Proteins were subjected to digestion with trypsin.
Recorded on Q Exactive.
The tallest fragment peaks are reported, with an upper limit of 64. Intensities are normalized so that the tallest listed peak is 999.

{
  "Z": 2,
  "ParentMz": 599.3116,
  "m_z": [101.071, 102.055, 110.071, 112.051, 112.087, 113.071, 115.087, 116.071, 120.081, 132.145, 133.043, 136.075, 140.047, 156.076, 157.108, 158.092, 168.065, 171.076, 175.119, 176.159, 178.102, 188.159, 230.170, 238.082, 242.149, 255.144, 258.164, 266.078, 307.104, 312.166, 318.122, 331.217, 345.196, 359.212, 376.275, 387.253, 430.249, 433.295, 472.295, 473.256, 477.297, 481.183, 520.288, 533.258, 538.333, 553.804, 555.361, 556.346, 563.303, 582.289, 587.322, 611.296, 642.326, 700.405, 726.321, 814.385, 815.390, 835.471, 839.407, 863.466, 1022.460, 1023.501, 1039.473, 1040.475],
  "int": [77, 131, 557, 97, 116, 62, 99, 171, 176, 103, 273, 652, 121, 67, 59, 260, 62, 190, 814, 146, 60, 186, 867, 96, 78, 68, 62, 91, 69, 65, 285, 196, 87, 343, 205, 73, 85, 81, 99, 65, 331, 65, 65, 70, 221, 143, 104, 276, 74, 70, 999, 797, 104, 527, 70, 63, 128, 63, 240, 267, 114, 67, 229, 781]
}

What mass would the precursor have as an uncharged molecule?
From (m/z − 1.00728) × 2 we get 1196.609 Da.

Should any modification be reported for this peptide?
Yes; a TMT 6/10/11-plex tag on the N-terminus and carbamidomethylation on C6.

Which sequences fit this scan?
(+229.16)-ELDLYC(+57.02)R - confident, 99%

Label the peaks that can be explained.
102.06 is Imm-E; 112.09 is Imm-R-NH3; 133.04 is Imm-C(cam); 136.08 is Imm-Y; 157.11 is y1-H2O; 158.09 is y1-NH3; 175.12 is y1; 230.17 is cleaved tag; 318.12 is y2-NH3; 331.22 is a1; 359.21 is b1; 472.30 is b2; 481.18 is y3-NH3; 587.32 is b3; 611.30 is y4; 700.41 is b4; 726.32 is y5; 835.47 is a5; 839.41 is y6; 863.47 is b5; 1023.50 is b6